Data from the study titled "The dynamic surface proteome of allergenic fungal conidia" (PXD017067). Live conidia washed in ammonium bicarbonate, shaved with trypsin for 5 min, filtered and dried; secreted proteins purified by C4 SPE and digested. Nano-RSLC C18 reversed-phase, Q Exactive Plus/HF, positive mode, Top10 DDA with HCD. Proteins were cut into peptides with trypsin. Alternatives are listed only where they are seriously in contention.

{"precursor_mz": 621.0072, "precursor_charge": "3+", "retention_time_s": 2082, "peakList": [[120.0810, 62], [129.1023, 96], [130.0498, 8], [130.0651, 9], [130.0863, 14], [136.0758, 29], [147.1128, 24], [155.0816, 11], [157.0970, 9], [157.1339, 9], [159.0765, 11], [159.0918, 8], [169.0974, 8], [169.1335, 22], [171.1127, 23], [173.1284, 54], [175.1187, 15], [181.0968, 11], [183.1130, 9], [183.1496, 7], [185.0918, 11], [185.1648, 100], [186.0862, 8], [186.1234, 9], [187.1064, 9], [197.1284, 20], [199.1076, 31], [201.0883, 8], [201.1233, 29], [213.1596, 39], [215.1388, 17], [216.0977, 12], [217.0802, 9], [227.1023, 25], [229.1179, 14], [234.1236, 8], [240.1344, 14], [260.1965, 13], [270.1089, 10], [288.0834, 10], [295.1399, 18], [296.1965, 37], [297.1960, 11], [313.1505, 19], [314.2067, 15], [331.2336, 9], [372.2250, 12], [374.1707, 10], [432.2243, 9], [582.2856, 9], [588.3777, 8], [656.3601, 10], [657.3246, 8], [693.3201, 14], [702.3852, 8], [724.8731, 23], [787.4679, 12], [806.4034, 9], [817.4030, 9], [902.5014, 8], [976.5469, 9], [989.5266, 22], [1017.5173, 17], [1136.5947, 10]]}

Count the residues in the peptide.
It contains 17 residues.

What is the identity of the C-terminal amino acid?
Lysine [K].

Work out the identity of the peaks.
147.1128,y1 +K
260.1965,y2 +L
331.2336,y3 +A
588.3777,y5 +KE
787.4679,y7 +AQ
902.5014,y8 +D
989.5266,y9 +S
1136.5947,y10 +F
724.8731,y13^2 +PTN
213.1596,b2 +VI
314.2067,b3 +T
129.1023,y1-H2O
130.0863,y1-NH3
296.1965,b3-H2O
185.1648,a2
295.1399,PTN-H2O internal
313.1505,PTN internal
120.0810,imm(F)

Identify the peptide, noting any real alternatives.
VITVPTNFSDAQKEALK
Estimated confidence: 99%

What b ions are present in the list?
b2 and b3.

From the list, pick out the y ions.
y1, y2, y3, y5, y7, y8, y9, y10 and y13.